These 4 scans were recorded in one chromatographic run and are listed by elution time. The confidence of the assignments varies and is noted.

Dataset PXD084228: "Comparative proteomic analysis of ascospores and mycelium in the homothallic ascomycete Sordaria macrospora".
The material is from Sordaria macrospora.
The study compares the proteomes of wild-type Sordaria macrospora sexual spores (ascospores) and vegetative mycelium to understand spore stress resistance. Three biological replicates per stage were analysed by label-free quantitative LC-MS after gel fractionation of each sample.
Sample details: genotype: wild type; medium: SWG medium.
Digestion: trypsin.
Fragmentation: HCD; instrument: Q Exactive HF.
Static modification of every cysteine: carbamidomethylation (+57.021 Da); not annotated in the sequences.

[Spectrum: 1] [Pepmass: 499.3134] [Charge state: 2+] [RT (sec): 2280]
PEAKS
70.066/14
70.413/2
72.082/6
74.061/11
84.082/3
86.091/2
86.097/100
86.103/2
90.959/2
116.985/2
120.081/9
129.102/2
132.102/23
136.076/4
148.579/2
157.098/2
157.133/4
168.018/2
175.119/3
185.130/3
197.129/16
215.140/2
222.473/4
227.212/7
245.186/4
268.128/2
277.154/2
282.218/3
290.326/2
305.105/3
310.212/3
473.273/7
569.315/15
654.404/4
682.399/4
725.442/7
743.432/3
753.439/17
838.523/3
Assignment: unassigned
Observed mass: 996.612 Da

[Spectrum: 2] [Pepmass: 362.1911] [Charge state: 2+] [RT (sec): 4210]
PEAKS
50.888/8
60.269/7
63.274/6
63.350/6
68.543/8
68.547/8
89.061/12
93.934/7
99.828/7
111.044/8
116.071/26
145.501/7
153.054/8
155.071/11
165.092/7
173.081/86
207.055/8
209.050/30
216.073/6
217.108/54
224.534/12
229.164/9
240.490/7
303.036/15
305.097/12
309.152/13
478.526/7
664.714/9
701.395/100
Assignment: no confident match
Observed mass: 722.368 Da

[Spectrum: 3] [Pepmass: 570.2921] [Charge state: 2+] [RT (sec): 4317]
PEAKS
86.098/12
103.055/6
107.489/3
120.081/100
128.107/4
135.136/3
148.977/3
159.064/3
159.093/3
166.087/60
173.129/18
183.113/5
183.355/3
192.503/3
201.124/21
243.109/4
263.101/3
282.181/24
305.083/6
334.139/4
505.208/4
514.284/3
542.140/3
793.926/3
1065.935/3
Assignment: VTVVDFANGAF
ID confidence: favoured, 65%
Observed mass: 1138.570 Da
Fragment ions: 166.087 is y1+ | 201.124 is b2+ | 514.284 is b5+ | 183.113 is b2-H2O+ | 282.181 is b3-H2O+ | 173.129 is a2+ | 243.109 is internal-ANG | 263.101 is internal-DF | 334.139 is internal-DFA | 120.081 is immonium F

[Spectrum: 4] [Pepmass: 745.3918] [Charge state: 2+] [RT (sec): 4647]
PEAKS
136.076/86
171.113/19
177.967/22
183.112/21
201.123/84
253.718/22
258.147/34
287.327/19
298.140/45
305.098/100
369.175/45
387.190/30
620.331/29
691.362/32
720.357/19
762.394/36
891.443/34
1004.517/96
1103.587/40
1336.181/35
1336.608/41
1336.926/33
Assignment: unassigned
Observed mass: 1488.769 Da